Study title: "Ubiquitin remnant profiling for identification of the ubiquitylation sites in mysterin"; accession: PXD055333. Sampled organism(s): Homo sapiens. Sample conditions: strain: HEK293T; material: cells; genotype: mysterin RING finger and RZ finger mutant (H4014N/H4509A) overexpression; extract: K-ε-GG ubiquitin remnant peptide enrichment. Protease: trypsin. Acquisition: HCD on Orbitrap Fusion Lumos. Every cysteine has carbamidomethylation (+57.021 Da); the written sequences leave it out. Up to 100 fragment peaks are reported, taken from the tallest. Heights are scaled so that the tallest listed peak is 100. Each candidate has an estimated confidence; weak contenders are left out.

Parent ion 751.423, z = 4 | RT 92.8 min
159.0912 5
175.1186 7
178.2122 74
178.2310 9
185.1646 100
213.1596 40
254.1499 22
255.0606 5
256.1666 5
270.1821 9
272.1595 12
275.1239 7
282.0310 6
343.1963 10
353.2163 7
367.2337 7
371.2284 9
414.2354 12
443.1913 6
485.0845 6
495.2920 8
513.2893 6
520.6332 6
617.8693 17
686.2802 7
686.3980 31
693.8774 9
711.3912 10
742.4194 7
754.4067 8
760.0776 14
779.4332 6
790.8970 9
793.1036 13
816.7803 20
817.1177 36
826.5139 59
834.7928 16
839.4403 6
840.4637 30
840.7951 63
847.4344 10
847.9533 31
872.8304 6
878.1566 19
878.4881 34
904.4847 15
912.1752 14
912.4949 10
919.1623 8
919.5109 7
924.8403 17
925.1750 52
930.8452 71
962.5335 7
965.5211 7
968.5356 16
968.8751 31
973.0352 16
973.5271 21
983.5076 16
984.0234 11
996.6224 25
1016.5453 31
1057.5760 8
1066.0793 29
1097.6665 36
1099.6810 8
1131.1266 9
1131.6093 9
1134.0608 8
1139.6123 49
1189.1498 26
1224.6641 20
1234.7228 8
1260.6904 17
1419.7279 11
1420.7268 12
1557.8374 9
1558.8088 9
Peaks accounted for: y1 +R 175.12, y7 826.51, y9 +GL 996.62, y10 +T 1097.67, y11 +H 1234.72, y11++ 617.87, y12++ +H 686.40, y14 +AD 1557.84, y14++ 779.43, y15++ +H 847.95, y17++ +HL 973.04, y18++ +S 1016.55, y19++ +V 1066.08, y20++ +F 1139.61, y20+++ 760.08, y21++ +V 1189.15, y21+++ 793.10, y22++ +A 1224.66, y22+++ 816.78, y23+++ +A 840.46, y24+++ +L 878.16, y26+++ +GT 930.85, y27+++ +L 968.54, b2 +VL 213.16, b3 +G 270.18, b4 +T 371.23, y15-NH3++ 839.44, y19-NH3++ 1057.58, b4-H2O 353.22, a2 185.16, int(LGT-H2O) 254.15, int(LAA) 256.17, int(LGT) 272.16, int(HH) 275.12, int(GTLA) 343.20, y22+++ M+1 817.12, y23+++ M+1 840.80, y24+++ M+1 878.49, y27+++ M+1 968.88
Leading candidate: VLGTLAAVFVSHLHADHHTGLPSILLQR (0.99)
PTMs: none; Share of listed intensity explained: 66%; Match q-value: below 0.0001; Protein match: Zinc phosphodiesterase ELAC protein 2 (ELAC2, Q9BQ52); Protein's organism: Homo sapiens; Order not fixed by the main ion series: H12-L13, A15-D16, G20-L21, P22-Q27